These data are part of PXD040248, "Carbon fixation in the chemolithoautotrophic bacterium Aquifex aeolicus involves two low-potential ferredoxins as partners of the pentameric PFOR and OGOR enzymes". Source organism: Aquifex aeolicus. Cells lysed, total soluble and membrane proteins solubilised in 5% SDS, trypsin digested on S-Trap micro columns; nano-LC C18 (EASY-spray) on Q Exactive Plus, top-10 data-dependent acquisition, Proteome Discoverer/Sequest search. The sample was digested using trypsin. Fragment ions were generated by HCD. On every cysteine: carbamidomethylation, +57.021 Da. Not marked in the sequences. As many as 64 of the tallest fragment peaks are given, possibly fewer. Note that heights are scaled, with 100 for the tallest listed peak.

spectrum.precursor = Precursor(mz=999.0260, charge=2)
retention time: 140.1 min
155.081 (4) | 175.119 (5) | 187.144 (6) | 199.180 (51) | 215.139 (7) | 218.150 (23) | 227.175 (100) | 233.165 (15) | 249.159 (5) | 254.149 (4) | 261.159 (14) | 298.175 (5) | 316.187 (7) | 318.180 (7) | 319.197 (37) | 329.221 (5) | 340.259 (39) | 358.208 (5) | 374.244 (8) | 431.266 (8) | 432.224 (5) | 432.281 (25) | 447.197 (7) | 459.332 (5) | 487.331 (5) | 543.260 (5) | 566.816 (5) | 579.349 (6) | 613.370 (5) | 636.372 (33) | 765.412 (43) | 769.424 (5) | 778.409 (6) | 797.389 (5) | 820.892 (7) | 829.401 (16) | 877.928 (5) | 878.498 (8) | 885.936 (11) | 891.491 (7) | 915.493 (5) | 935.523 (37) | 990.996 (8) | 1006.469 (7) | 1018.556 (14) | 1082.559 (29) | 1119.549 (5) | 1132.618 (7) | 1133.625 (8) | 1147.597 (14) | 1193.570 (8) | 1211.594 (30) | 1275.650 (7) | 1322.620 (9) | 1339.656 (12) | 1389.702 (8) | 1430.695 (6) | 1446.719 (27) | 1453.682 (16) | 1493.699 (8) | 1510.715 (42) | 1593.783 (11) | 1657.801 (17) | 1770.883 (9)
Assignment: LILFGNQEM(+15.99)GIEGFLTAK
Match confidence: 99%
Elemental formula: C91H145N21O27S
Intensity explained: 87%
Fragment ions:
ion	m/z
y2 +AK	218.150
y3 +T	319.197
y4 +L	432.281
y5 +F	579.349
y6 +G	636.372
y7 +E	765.412
y8 +I	878.498
y9 +G	935.523
y10 +M(+15.99)	1082.559
y11 +E	1211.594
y12 +Q	1339.656
y13 +N	1453.682
y14 +G	1510.715
y15 +F	1657.801
y15^2	829.401
y16 +L	1770.883
y16^2	885.936
b2 +LI	227.175
b3 +L	340.259
b4 +F	487.331
b8	915.493
b10 +M(+15.99)G	1119.549
y10-64	1018.556
y11-64	1147.597
y12-64	1275.650
y12-17	1322.620
y13-64	1389.702
y14-64	1446.719
y14-17	1493.699
y15-64	1593.783
y15-17^2	820.892
b7-17	769.424
a2	199.180
a4	459.332
internal-LT-28	187.144
internal-LT	215.139
internal-LF-28	233.165
internal-LF	261.159
internal-LFG	318.180
internal-ILF	374.244
internal-ILFG	431.266
internal-LFGN	432.224
internal-FGNQ	447.197